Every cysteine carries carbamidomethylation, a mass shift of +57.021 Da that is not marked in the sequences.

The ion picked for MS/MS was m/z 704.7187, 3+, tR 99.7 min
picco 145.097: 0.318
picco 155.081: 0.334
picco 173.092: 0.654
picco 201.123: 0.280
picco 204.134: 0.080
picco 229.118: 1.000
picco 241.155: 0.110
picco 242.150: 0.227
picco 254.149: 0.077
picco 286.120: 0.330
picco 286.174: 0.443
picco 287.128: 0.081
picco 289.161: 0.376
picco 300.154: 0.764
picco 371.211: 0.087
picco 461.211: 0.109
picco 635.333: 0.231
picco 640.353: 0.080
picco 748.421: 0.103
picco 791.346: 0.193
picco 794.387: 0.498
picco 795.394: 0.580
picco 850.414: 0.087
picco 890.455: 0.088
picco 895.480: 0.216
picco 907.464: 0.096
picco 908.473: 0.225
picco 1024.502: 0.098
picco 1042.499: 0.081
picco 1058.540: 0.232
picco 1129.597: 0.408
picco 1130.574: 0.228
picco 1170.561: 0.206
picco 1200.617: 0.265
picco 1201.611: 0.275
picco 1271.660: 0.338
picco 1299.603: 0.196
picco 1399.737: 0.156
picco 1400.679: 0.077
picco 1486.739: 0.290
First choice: TAIIGAVSGAAAAYFLSTDKGK
Certainty: 99%
Mods: none
Formula: C95H154N24O30
Calculated mass: 2111.1263 Da
Precursor mass error: +3.8 ppm
Taxon: Streptococcus mutans
Observed mass: 2111.134 Da
Residues whose order the peaks leave open: T1-A2, I4-V7, G9-A10, S17-K20, G21-K22
Fragment matches:
picco 145.097: 0.318 = a2
picco 155.081: 0.334 = b2-H2O
picco 173.092: 0.654 = b2
picco 201.123: 0.280 = ?
picco 204.134: 0.080 = y2
picco 229.118: 1.000 = ?
picco 241.155: 0.110 = ?
picco 242.150: 0.227 = int(IGA)
picco 254.149: 0.077 = ?
picco 286.120: 0.330 = ?
picco 286.174: 0.443 = b3
picco 287.128: 0.081 = ?
picco 289.161: 0.376 = ?
picco 300.154: 0.764 = ?
picco 371.211: 0.087 = ?
picco 461.211: 0.109 = ?
picco 635.333: 0.231 = y6
picco 640.353: 0.080 = ?
picco 748.421: 0.103 = y7
picco 791.346: 0.193 = ?
picco 794.387: 0.498 = ?
picco 795.394: 0.580 = ?
picco 850.414: 0.087 = ?
picco 890.455: 0.088 = ?
picco 895.480: 0.216 = y8
picco 907.464: 0.096 = ?
picco 908.473: 0.225 = ?
picco 1024.502: 0.098 = ?
picco 1042.499: 0.081 = ?
picco 1058.540: 0.232 = y9
picco 1129.597: 0.408 = y10
picco 1130.574: 0.228 = ?
picco 1170.561: 0.206 = ?
picco 1200.617: 0.265 = y11
picco 1201.611: 0.275 = y11 iso1
picco 1271.660: 0.338 = y12
picco 1299.603: 0.196 = ?
picco 1399.737: 0.156 = y14
picco 1400.679: 0.077 = ?
picco 1486.739: 0.290 = y15

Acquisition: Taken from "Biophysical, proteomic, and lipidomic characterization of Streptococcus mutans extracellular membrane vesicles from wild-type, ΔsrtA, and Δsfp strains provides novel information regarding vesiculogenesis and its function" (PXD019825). Sample species: Streptococcus mutans serotype C. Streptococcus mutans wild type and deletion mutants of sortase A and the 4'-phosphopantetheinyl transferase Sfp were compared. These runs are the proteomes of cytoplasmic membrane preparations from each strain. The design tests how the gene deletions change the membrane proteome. Enzyme: trypsin. Instrument for these spectra: Q Exactive HF.